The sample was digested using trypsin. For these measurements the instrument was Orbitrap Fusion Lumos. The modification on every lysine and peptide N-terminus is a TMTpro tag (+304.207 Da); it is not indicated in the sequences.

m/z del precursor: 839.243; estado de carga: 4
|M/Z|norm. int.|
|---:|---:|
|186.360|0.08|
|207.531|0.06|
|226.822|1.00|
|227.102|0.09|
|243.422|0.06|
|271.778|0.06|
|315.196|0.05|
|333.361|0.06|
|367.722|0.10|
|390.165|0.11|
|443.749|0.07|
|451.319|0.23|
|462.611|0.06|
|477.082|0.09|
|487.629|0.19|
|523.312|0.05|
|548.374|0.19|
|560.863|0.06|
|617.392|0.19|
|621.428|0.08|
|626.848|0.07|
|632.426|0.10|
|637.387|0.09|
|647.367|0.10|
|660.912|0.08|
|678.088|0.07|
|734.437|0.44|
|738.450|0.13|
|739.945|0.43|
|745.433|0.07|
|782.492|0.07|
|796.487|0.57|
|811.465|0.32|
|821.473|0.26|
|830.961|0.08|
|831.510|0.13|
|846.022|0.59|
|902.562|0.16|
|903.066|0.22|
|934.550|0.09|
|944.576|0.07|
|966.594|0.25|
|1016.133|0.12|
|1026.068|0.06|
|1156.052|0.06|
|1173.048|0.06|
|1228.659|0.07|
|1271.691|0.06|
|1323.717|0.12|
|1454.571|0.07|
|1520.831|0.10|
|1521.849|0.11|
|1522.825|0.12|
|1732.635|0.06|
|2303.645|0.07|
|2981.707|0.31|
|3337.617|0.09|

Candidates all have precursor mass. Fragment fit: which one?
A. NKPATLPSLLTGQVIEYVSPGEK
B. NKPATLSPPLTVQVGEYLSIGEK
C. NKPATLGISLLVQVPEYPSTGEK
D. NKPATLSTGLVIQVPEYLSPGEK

Chosen: D (NKPATLSTGLVIQVPEYLSPGEK).

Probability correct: 0.99
Peak identities:
* 227.102 = internal PE
* 367.722 = y4++
* 390.165 = internal PEY
* 451.319 = y1
* 617.392 = b6++
* 637.387 = y3
* 660.912 = b7++
* 734.437 = y4
* 739.945 = b9++
* 796.487 = b10++
* 821.473 = y5
* 846.022 = b11++
* 902.562 = b12++
* 903.066 = b12++ 13C
* 934.550 = y6
* 966.594 = b13++
* 1016.133 = b14++
* 1323.717 = y9